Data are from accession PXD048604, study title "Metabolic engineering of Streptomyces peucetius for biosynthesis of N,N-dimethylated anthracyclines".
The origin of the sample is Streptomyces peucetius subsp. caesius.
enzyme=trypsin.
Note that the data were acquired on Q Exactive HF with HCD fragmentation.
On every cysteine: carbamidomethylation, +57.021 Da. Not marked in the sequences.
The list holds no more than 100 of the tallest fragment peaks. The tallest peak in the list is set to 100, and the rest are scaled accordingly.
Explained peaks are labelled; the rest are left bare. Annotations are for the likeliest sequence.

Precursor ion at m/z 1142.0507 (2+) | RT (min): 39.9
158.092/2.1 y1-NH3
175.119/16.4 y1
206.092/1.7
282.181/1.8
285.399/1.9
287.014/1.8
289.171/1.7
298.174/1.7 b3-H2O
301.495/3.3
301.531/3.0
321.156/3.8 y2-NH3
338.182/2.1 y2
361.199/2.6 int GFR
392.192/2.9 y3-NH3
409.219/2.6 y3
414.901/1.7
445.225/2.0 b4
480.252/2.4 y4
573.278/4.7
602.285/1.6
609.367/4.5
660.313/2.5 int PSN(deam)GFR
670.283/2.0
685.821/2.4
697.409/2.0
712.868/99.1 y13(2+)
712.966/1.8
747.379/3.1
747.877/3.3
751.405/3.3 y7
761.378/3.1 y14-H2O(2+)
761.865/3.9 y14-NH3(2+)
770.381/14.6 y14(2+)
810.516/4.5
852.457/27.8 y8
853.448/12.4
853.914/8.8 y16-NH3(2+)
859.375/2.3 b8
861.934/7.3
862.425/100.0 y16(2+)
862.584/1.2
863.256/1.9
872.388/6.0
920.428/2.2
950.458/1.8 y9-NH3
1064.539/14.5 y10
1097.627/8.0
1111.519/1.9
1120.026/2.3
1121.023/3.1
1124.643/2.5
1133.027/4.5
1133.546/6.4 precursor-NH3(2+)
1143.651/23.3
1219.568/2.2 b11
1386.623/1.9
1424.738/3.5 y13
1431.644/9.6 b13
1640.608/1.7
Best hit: ITTEDPSN(deam)GFRPDTGTIAAYR (99%)
Mods: deamidation on N8
Calculated monoisotopic mass: 2282.0815 Da
Error: +2.3 ppm
Observed mass: 2282.087 Da